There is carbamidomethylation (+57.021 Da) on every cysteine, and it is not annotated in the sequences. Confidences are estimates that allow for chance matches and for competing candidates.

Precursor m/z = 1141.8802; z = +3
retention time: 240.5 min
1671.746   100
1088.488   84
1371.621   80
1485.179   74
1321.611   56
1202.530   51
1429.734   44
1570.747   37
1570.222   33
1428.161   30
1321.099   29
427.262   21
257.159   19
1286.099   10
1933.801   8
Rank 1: AGGVGLNLTAADTVIHFDPWWNPASENQATDR
Reliability: strong
Elemental formula: C151H223N43O49; Calculated mass: 3422.6280 Da; Precursor mass error: -2.7 ppm; Explained intensity: 80%; Cleavages seen: 8 of 31; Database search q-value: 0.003; Neutral mass: 3422.619 Da; Order taken from the database: A1-V4, G5-L6, A10-D18, P19-W21, P23-R32
Fragment assignments:
1671.746 y14
1088.488 y10
1371.621 y24²⁺
1485.179 y26²⁺
1321.611 y23²⁺ isotope
1202.530 y11
1570.222 y28²⁺
1428.161 y25²⁺
1321.099 y23²⁺

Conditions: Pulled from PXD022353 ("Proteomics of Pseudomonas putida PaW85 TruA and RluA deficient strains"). The sample was prepared from Pseudomonas putida KT2440. Experimental condition: strain: PaW85 (KT2440 isogenic); material: whole cells; genotype: truA deletion; medium: M9 glucose + casamino acids; time: mid-log phase. Enzyme used for proteolysis: trypsin. Spectra from LTQ Orbitrap XL.